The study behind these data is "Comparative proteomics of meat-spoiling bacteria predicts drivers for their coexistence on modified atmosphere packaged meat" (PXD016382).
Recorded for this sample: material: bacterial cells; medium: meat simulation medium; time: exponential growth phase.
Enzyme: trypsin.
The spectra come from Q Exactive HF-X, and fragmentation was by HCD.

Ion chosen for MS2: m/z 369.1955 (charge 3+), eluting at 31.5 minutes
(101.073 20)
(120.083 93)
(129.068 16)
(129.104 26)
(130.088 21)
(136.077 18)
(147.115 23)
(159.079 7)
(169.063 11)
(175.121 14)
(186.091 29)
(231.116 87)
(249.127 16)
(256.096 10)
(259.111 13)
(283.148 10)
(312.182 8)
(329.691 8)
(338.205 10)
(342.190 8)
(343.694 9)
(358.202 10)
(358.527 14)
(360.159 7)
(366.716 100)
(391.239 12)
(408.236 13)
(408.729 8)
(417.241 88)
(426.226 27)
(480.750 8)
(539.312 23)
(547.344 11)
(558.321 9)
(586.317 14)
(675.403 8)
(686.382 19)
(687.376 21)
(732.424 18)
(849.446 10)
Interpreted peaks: a2 101.073; F immonium 120.083; b2 129.068; Y immonium 136.077; y1 175.121; y2 312.182; y5(2+) 343.694; y3 426.226; y4 539.312; y5 686.382; y6 849.446
Ranking:
1. AGQYFINHR, very strong
Elemental formula: C50H72N16O13
Calculated mass: 1104.5465 Da
Intensity explained: 29%
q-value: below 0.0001
Neutral mass: 1104.565 Da